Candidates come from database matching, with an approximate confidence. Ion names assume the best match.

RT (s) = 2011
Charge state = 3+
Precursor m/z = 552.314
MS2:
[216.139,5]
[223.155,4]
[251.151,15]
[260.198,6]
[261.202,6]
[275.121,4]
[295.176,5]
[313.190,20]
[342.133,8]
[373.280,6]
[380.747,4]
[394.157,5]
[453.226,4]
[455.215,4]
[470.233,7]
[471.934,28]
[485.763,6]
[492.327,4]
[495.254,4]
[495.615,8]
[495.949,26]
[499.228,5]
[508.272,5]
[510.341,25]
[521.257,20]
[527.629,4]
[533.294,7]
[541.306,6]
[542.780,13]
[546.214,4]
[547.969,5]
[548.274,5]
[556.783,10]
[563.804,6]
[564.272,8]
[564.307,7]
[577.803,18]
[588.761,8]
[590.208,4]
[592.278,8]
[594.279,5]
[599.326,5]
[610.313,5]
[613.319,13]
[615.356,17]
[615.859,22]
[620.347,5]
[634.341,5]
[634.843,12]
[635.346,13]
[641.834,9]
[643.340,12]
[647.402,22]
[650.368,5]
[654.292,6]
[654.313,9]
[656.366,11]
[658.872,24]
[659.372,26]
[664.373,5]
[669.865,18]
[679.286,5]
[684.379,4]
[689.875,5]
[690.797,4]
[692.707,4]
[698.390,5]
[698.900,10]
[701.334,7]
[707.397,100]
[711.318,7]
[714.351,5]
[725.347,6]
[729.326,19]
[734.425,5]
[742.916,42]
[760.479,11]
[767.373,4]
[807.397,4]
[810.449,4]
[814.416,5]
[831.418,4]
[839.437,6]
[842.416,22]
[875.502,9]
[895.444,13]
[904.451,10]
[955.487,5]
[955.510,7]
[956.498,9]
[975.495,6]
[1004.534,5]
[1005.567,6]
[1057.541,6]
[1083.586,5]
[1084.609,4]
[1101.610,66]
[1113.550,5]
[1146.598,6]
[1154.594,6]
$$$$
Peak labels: {"y2": 260.20, "y3": 373.28, "y4": 510.34, "y5": 647.40, "y6": 760.48, "y6^2+": 380.75, "y7": 875.50, "y9": 1101.61, "y10^2+": 615.36, "y11^2+": 658.87, "y12^2+": 707.40, "y12^3+": 471.93, "y13^2+": 742.92, "y13^3+": 495.62, "b9": 895.44, "b12^2+": 641.83, "y4-H2O": 492.33, "y9-H2O": 1083.59, "y11-NH3^2+": 650.37, "y12-H2O^2+": 698.39, "int PSK-H2O": 295.18, "int PSK": 313.19, "int PEDL": 455.22, "int PSKPED": 654.31, "y10^2+ isotope": 615.86, "y11^2+ isotope": 659.37}
Call: GLAPSKPEDLHHLIK, 0.99
Mods: none | Formula: C75H123N21O21 | Intensity explained: 47% | Bonds covered: 11 of 14 | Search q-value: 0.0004 | Precursor neutral mass: 1653.920 Da

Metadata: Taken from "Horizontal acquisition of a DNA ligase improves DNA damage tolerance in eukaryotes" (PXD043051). Sampled organism(s): Adineta vaga. The sample: material: whole animal soluble protein extract. Enzyme: trypsin. Run on timsTOF Pro.